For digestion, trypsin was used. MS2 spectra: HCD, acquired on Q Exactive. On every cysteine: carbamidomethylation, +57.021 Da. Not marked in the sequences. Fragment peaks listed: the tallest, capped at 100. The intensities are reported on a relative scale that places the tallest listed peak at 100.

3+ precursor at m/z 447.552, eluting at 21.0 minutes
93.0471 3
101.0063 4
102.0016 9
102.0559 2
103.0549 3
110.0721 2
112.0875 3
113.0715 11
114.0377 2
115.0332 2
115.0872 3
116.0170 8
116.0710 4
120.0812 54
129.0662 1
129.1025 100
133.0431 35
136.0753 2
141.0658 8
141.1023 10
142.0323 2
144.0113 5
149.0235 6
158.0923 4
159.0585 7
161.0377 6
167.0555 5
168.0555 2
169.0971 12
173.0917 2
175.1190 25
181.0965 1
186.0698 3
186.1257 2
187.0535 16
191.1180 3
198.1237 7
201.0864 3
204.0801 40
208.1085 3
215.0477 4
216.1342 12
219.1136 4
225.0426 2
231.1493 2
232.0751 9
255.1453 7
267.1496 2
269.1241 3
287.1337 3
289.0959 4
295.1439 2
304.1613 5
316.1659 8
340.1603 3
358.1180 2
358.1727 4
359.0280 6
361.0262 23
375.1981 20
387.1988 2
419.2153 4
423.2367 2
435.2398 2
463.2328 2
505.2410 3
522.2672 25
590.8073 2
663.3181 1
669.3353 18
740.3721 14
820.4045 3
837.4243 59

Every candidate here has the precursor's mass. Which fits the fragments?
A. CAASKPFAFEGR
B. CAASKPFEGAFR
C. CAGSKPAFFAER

The answer is CAGSKPAFFAER, option C. b and y ions that find a matching peak: 4 for A, 3 for B and 11 for C.

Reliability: 99%
Peak annotations: 837.4243: y7, 120.0812: immonium F, 204.0801: a2, 133.0431: a1, 175.1190: y1, 522.2672: y4, 375.1981: y3, 669.3353: y5, 740.3721: y6, 216.1342: internal SK, 169.0971: internal PA, 141.1023: internal PA-CO, 232.0751: b2, 316.1659: internal PAF, 198.1237: internal SK-H2O, 304.1613: y2, 158.0923: y1-NH3, 289.0959: b3, 419.2153: y7²⁺, 358.1727: y3-NH3, 219.1136: internal AF, 287.1337: y2-NH3, 201.0864: internal AE, 191.1180: internal AF-CO, 820.4045: y7-NH3, 112.0875: immonium R-NH3, 505.2410: y4-NH3, 590.8073: y11²⁺, 295.1439: internal FF, 267.1496: internal FF-CO, 463.2328: internal PAFF, 102.0559: immonium E, 358.1180: b4-H2O, 173.0917: internal AE-CO, 129.0662: internal AG